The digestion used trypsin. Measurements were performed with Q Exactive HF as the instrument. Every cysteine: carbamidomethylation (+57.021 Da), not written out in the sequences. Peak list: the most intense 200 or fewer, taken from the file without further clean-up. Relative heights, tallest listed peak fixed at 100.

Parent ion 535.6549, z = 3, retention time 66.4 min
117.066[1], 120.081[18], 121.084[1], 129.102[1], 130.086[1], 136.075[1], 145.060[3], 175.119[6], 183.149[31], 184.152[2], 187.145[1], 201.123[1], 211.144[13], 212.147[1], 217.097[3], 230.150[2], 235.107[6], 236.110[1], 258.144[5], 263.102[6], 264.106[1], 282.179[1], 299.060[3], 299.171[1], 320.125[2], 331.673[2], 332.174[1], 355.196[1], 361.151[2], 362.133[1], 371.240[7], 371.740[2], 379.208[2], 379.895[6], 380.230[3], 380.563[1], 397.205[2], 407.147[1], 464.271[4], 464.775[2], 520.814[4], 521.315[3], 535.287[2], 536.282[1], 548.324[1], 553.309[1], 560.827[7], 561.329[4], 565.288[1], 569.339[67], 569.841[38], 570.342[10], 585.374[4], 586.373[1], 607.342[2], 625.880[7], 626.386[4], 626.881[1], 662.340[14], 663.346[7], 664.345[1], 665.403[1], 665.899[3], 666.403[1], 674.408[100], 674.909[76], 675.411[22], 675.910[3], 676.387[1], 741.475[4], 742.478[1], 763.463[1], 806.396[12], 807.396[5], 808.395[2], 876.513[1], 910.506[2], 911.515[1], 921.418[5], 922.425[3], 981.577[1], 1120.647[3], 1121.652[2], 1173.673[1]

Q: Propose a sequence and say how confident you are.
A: SGIPLPLADRPIISR - 99%

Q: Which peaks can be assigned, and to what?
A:
m/z 117.066: a2
m/z 145.060: b2
m/z 175.119: y1
m/z 183.149: int(IP-CO)
m/z 184.152: int(IP-CO) 13C
m/z 201.123: int(IS)
m/z 211.144: int(IP)
m/z 212.147: int(IP) 13C
m/z 230.150: a3
m/z 258.144: b3
m/z 282.179: int(PLA)
m/z 355.196: b4
m/z 371.240: y6++
m/z 371.740: y6++ 13C
m/z 397.205: int(PLAD)
m/z 464.271: y8++
m/z 464.775: y8++ 13C
m/z 520.814: y9++
m/z 521.315: y9++ 13C
m/z 553.309: int(PLADR)
m/z 560.827: y10-NH3++
m/z 561.329: y10-NH3++ 13C
m/z 569.339: y10++
m/z 569.841: y10++ 13C
m/z 570.342: y10++ 13C2
m/z 585.374: y5
m/z 586.373: y5 13C
m/z 607.342: int(PLPLAD)
m/z 625.880: y11++
m/z 626.386: y11++ 13C
m/z 665.403: y12-H2O++
m/z 665.899: y12-NH3++
m/z 666.403: y12-NH3++ 13C
m/z 674.408: y12++
m/z 674.909: y12++ 13C
m/z 675.411: y12++ 13C2
m/z 675.910: y12++ 13C3
m/z 741.475: y6
m/z 742.478: y6 13C
m/z 910.506: y8-NH3
m/z 911.515: y8-NH3 13C
m/z 1120.647: y10-NH3
m/z 1121.652: y10-NH3 13C
Probable co-eluting peptide: FDGSPWGFR/2 at m/z 534.75, with b2 263.102, b3 320.125, y3 379.208, y4 565.288, y5 662.340, y7 806.396, y8 921.418